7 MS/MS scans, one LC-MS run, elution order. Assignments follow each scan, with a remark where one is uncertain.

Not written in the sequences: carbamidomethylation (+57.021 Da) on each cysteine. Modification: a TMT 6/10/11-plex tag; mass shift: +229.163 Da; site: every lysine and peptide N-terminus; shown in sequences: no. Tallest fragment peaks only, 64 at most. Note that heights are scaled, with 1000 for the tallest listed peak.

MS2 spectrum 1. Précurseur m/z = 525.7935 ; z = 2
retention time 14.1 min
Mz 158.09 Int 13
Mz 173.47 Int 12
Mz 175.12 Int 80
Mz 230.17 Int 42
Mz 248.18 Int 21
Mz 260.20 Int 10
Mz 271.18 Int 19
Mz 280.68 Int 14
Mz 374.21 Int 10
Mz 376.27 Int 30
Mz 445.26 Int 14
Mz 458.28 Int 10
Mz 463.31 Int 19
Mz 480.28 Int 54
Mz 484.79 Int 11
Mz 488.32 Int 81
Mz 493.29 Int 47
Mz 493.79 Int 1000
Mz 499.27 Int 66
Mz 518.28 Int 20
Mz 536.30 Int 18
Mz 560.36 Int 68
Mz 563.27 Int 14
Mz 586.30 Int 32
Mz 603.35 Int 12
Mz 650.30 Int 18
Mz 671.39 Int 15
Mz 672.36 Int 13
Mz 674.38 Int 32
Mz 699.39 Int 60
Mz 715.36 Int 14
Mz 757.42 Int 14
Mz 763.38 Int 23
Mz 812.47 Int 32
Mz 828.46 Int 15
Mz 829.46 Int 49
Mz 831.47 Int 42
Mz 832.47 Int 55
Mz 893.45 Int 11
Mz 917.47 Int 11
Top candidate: M[Oxidation]ADSILR [likely] / M[Oxidation]ADSLLR [unlikely]
The I/L forms fit the peaks equally well.
Peak identities (first sequence): 175.12 = y1, 488.32 = y4, 603.35 = y5, 674.38 = y6, 563.27 = b3, 650.30 = b4, 763.38 = b5, 158.09 = y1-NH3, 271.18 = y2-NH3, 499.27 = b3-CH4SO, 586.30 = b4-CH4SO, 699.39 = b5-CH4SO, 812.47 = b6-CH4SO, 493.79 = precursor-CH4SO++, 230.17 = cleaved tag

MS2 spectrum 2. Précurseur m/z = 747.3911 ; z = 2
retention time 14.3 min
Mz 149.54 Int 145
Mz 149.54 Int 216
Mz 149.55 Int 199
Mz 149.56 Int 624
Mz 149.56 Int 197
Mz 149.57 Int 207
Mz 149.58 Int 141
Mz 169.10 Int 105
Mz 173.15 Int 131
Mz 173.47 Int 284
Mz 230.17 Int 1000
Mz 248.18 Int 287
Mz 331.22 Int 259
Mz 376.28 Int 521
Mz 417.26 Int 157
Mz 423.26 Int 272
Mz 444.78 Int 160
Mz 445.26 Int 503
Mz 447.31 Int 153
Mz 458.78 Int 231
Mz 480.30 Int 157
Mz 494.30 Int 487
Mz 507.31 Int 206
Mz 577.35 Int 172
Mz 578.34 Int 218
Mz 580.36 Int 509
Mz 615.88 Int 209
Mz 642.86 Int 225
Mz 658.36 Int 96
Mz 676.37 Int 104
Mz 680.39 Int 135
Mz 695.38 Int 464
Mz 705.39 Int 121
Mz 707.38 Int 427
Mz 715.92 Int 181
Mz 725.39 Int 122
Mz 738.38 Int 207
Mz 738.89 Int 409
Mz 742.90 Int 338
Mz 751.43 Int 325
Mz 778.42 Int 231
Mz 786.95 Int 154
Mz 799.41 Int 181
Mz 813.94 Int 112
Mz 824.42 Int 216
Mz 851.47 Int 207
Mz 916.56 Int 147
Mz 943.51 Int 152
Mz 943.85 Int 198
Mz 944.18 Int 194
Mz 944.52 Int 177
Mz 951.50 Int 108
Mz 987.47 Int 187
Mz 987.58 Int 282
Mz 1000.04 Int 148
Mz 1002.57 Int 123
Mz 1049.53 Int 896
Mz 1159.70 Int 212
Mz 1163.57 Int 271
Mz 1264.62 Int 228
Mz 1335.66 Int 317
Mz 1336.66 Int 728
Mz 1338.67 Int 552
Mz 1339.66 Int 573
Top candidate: TNPQEGMMK [probable]
Molecular formula: C57[13C]8H110N14[15N]2O19S2; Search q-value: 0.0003
Peak identities: 376.28 = y1, 507.31 = y2, 695.38 = y4, 824.42 = y5, 1049.53 = y7, 1163.57 = y8, 331.22 = b1, 445.26 = b2, 799.41 = b5, 987.47 = b7, 417.26 = a2, 738.38 = precursor-H2O++, 738.89 = precursor-NH3++, 230.17 = cleaved tag

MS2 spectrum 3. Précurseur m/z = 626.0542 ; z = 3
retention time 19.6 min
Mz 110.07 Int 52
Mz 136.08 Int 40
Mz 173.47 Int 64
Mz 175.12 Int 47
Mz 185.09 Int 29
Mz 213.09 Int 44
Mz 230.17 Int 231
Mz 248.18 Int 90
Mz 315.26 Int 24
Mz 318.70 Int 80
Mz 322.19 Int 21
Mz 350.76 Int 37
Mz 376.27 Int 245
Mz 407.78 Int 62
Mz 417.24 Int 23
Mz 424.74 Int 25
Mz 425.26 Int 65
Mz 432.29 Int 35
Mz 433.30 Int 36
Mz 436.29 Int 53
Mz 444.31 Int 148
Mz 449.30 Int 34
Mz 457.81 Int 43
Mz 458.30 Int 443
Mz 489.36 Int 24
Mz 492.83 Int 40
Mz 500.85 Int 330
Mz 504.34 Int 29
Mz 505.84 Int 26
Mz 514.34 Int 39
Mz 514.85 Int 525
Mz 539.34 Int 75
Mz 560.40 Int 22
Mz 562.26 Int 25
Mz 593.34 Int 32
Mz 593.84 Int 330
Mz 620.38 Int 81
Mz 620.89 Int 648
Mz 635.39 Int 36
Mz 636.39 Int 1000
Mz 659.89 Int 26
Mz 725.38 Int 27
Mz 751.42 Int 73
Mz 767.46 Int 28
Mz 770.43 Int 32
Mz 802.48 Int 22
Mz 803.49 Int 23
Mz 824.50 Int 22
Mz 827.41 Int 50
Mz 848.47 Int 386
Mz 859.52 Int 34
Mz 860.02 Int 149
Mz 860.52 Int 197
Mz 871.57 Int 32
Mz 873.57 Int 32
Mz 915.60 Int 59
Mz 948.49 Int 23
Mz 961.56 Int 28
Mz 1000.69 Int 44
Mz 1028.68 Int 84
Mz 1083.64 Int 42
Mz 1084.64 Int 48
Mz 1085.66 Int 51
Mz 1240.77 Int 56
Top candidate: IKNTLPDPYK [confident]
Molecular formula: C79[13C]12H149N16[15N]3O22; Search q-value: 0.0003
Peak identities: 376.27 = y1, 539.34 = y2, 636.39 = y3, 318.70 = y3++, 751.42 = y4, 848.47 = y5, 424.74 = y5++, 961.56 = y6, 767.46 = y9++, 350.76 = b2++, 407.78 = b3++, 915.60 = b4, 458.30 = b4++, 1028.68 = b5, 514.85 = b5++, 1240.77 = b7, 620.89 = b7++, 449.30 = b4-H2O++, 505.84 = b5-H2O++, 315.26 = a1, 1000.69 = a5, 620.38 = precursor-NH3+++, 185.09 = int(PD-CO), 213.09 = int(PD), 136.08 = imm. Y, 230.17 = cleaved tag

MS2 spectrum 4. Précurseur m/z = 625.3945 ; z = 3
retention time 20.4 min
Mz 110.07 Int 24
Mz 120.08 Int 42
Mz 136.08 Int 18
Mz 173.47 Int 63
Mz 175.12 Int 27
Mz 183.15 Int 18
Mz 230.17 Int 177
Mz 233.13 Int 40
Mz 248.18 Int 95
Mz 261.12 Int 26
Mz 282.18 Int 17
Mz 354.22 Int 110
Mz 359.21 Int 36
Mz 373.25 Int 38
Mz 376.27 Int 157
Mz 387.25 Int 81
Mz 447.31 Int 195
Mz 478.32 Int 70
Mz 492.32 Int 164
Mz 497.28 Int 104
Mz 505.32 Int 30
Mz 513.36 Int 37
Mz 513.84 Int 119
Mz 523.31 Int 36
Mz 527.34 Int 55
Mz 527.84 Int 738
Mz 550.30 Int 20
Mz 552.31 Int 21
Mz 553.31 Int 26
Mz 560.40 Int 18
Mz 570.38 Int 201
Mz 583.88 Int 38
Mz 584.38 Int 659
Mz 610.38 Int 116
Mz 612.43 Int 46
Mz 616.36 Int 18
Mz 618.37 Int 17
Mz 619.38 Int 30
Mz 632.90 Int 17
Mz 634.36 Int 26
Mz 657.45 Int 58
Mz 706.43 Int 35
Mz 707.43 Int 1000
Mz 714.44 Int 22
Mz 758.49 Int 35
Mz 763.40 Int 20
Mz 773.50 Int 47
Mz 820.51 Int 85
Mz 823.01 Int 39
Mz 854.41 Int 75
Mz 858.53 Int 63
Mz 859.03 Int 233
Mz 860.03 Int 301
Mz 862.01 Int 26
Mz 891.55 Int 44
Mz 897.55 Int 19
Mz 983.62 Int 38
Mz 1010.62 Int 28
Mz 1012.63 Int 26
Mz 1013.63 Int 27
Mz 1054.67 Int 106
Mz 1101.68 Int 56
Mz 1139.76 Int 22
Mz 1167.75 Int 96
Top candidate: EGKPLAIPYAK [confident]
Molecular formula: C80[13C]12H151N16[15N]3O21; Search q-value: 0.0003
Peak identities: 376.27 = y1, 447.31 = y2, 610.38 = y3, 707.43 = y4, 354.22 = y4++, 820.51 = y5, 891.55 = y6, 1101.68 = y8, 758.49 = y10++, 359.21 = b1, 773.50 = b3, 387.25 = b3++, 983.62 = b5, 492.32 = b5++, 1054.67 = b6, 527.84 = b6++, 1167.75 = b7, 584.38 = b7++, 632.90 = b8++, 714.44 = b9++, 1139.76 = a7, 233.13 = int(PY-CO), 261.12 = int(PY), 282.18 = int(PLA), 136.08 = imm. Y, 230.17 = cleaved tag

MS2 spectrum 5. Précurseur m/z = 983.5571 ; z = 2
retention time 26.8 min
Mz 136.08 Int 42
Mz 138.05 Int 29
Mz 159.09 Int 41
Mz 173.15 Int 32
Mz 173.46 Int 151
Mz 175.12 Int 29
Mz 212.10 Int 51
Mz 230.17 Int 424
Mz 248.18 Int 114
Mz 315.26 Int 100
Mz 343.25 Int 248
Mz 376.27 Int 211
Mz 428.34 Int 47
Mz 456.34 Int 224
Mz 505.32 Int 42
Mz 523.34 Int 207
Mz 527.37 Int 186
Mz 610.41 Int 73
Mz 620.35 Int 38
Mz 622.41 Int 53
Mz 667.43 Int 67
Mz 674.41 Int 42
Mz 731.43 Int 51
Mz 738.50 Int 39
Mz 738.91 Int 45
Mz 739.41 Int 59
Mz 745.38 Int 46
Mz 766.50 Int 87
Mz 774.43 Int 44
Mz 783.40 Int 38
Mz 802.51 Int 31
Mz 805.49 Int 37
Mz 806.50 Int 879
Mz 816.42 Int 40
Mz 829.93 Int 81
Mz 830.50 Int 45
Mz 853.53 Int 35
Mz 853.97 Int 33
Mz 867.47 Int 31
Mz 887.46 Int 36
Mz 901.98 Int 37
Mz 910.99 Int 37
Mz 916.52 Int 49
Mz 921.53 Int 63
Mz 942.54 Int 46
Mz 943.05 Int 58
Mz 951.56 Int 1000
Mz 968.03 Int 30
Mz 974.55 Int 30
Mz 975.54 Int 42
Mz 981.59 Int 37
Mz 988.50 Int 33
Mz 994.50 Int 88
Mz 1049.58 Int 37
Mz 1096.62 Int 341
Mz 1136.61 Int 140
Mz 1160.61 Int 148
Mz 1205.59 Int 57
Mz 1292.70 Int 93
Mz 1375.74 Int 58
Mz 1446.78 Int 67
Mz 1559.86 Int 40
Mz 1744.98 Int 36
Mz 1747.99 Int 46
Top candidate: LLAM[Oxidation]GVSQDPSVFK [confident]
Molecular formula: C83[13C]8H150N18[15N]2O25S; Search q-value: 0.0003
Peak identities: 376.27 = y1, 523.34 = y2, 622.41 = y3, 806.50 = y5, 921.53 = y6, 1049.58 = y7, 1136.61 = y8, 1292.70 = y10, 343.25 = b1, 456.34 = b2, 527.37 = b3, 674.41 = b4, 731.43 = b5, 830.50 = b6, 1160.61 = b9, 1375.74 = y11-CH4SO, 1446.78 = y12-CH4SO, 1559.86 = y13-CH4SO, 610.41 = b4-CH4SO, 667.43 = b5-CH4SO, 766.50 = b6-CH4SO, 853.53 = b7-CH4SO, 981.59 = b8-CH4SO, 1096.62 = b9-CH4SO, 315.26 = a1, 428.34 = a2, 802.51 = a6, 951.56 = precursor-CH4SO++, 974.55 = precursor-H2O++, 230.17 = cleaved tag

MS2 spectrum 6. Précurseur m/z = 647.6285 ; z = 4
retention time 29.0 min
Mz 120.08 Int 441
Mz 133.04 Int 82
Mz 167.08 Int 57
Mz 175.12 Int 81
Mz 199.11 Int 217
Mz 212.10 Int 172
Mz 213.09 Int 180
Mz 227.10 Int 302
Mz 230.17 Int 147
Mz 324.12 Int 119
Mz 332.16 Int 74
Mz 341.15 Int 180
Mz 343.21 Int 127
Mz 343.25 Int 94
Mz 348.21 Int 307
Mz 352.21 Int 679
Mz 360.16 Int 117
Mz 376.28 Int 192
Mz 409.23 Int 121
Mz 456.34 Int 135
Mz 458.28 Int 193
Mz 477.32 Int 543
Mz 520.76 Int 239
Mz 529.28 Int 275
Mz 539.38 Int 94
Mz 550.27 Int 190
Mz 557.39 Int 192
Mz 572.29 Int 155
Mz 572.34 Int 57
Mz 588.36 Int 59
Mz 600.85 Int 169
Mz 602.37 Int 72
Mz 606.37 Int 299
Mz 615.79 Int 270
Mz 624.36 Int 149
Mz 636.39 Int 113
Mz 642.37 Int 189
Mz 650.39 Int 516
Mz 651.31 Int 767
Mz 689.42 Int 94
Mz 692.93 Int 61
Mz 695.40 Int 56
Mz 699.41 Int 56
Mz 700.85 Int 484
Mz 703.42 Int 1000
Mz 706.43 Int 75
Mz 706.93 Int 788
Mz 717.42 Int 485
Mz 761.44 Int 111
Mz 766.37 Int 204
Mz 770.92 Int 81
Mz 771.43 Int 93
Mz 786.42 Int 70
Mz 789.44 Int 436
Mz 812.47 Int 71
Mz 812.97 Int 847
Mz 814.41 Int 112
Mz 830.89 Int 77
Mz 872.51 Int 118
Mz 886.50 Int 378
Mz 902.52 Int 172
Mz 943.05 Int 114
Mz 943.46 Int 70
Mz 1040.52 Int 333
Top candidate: QAELDKGVLPDFLPETK [confident]
Molecular formula: C110[13C]12H198N23[15N]3O34; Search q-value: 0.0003
Peak identities: 376.28 = y1, 477.32 = y2, 606.37 = y3, 703.42 = y4, 352.21 = y4++, 786.42 = b5, 572.34 = b6++, 600.85 = b7++, 650.39 = b8++, 706.93 = b9++, 812.97 = b11++, 886.50 = b12++, 943.05 = b13++, 588.36 = y3-H2O, 343.21 = y4-H2O++, 199.11 = int(PE-CO), 213.09 = int(PD), 227.10 = int(PE), 360.16 = int(PDF), 120.08 = imm. F, 230.17 = cleaved tag

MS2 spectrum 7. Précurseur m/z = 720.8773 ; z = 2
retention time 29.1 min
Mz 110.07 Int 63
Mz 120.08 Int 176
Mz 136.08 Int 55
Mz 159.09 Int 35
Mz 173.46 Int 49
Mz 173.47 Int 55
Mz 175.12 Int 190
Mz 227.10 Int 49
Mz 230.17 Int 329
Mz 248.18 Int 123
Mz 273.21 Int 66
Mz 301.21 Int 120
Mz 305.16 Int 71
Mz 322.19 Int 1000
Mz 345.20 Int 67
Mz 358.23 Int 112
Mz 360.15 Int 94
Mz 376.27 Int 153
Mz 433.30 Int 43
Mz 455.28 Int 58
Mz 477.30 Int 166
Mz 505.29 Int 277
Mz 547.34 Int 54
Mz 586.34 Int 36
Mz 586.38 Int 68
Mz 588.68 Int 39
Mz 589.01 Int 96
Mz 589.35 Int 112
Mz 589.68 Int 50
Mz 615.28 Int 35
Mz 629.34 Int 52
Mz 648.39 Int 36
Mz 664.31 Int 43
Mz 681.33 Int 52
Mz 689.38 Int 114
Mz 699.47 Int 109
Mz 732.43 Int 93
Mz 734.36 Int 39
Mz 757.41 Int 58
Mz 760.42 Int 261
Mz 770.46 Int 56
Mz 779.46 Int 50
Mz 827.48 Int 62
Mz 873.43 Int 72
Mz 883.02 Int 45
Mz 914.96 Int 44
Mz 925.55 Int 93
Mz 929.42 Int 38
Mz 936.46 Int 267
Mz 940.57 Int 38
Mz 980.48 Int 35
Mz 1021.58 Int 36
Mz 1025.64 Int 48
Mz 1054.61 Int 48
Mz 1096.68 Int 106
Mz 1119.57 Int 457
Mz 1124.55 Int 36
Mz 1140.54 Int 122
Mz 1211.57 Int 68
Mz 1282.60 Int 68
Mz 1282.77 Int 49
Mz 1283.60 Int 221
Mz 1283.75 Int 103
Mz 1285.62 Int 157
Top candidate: AGFPSAPFDFR [confident]
Molecular formula: C66[13C]4H98N15[15N]O17; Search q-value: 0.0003
Peak identities: 175.12 = y1, 322.19 = y2, 681.33 = y5, 936.46 = y8, 1140.54 = y10, 301.21 = b1, 358.23 = b2, 505.29 = b3, 689.38 = b5, 760.42 = b6, 1119.57 = b9, 305.16 = y2-NH3, 664.31 = y5-NH3, 734.36 = y6-H2O, 273.21 = a1, 477.30 = a3, 732.43 = a6, 360.15 = int(PFD), 615.28 = int(PSAPFD), 120.08 = imm. F, 230.17 = cleaved tag

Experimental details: The sample was taken from Thermochaetoides thermophila. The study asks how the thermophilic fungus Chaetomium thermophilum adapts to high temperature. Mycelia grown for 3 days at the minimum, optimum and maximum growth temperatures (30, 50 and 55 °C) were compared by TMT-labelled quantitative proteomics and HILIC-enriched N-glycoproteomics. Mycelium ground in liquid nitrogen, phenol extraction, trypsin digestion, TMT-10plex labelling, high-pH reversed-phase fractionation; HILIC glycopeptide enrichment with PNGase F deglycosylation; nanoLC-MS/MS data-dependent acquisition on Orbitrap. Conditions of this sample: strain: CGMCC 3.17990; material: mycelium; medium: CCM medium; time: 3 days growth; temperature: 30, 50 and 55 °C mixed in one TMT set; fraction: 1. The digest was prepared with trypsin. The fragmentation method was HCD, and the measurements were made on Q Exactive Plus.